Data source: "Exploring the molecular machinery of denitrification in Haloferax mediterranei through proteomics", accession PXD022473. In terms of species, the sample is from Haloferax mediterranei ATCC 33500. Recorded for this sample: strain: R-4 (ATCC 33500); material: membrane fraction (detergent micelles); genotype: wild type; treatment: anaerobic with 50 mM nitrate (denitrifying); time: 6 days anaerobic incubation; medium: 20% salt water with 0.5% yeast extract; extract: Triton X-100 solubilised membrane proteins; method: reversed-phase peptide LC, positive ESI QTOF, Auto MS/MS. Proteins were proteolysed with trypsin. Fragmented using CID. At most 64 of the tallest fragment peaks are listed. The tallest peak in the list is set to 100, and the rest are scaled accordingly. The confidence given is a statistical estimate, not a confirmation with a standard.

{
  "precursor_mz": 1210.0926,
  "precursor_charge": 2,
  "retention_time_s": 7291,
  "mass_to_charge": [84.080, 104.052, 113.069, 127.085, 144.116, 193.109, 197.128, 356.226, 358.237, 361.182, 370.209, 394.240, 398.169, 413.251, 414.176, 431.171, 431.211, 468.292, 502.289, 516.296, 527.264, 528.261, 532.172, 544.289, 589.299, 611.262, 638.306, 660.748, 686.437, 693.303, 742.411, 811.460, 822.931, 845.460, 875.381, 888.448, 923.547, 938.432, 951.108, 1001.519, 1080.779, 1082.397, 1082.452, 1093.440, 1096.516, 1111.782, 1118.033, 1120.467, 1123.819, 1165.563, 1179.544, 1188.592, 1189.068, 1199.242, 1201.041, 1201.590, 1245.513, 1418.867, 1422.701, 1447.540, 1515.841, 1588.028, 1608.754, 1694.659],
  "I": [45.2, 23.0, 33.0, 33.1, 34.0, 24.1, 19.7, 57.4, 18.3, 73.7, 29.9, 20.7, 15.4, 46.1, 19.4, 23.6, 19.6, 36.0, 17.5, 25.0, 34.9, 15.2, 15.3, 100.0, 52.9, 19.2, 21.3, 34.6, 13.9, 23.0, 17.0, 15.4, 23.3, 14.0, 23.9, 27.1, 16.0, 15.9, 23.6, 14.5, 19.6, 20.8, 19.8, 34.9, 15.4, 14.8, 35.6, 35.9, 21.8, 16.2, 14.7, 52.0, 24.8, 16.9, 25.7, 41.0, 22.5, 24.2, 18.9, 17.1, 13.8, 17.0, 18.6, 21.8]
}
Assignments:
361.182	y3 +GER
589.299	y5 +ID
888.448	y8 +EAV
1001.519	y9 +L
1422.701	y12 +EEY
1608.754	y14 +DA
1118.033	y20^2
356.226	b3 +AIK(carb)
413.251	b4 +G
544.289	b5 +M
811.460	b8 +PVA
638.306	y11-18^2
1165.563	y21-18^2
527.264	b5-17
516.296	a5
1201.590	precursor-17^2
104.052	Imm-M
Rank 1: AIK(carb)GMPVADAEEYLEAVIDGER 0.40; else something unlisted 0.60